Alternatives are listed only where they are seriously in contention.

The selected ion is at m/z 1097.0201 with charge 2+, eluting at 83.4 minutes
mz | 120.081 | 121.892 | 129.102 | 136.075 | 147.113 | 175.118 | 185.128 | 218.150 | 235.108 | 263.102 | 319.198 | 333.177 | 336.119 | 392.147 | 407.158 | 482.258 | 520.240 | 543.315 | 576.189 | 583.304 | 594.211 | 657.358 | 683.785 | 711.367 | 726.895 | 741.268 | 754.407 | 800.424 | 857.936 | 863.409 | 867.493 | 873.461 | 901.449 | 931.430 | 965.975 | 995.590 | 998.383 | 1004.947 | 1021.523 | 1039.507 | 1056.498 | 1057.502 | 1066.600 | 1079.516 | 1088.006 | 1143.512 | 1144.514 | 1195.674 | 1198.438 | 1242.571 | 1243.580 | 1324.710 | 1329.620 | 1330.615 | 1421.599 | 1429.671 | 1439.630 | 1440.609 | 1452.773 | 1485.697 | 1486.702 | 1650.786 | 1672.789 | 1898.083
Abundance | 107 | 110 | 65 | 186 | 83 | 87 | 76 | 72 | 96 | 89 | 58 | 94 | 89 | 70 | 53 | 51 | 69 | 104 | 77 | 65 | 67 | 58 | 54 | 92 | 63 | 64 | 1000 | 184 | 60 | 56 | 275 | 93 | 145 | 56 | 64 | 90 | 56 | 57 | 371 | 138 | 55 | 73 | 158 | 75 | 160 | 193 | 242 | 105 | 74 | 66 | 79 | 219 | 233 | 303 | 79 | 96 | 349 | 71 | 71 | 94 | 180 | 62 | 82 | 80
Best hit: DFESDFQEEAKLPGGPLGEK, probability 99%
Calculated mass: 2192.0273 Da
Error: -0.8 ppm
Explained intensity: 52%
Cleavages seen: 15 of 19
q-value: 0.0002
Precursor neutral mass: 2192.026 Da
Peak assignments: 147.113 is y1; 333.177 is y3; 543.315 is y5; 657.358 is y7; 754.407 is y8; 867.493 is y9; 995.590 is y10; 1195.674 is y12; 1324.710 is y13; 1452.773 is y14; 726.895 is y14^2+; 800.424 is y15^2+; 857.936 is y16^2+; 901.449 is y17^2+; 965.975 is y18^2+; 1039.507 is y19^2+; 263.102 is b2; 392.147 is b3; 594.211 is b5; 741.268 is b6; 998.383 is b8; 1198.438 is b10; 1439.630 is b12; 129.102 is y1-H2O; 583.304 is y6-NH3; 576.189 is b5-H2O; 235.108 is a2; 1088.006 is p-H2O^2+; 120.081 is immonium F
Likely also present: IAYGDWGVSVSTEDGATYTAK, charge 2, m/z 1096.01; its peaks: 185.128 is b2; 218.150 is y2; 319.198 is y3; 482.258 is y4; 520.240 is b5; 711.367 is y7; 1143.512 is y11; 1329.620 is y13

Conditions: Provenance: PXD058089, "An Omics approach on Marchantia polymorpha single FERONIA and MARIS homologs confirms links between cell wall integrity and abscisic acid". Source species: Marchantia polymorpha. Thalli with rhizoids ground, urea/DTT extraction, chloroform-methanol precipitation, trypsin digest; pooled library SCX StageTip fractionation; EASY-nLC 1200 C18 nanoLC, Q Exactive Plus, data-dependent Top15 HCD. The proteins were cleaved with trypsin. Setup: Q Exactive Plus, HCD.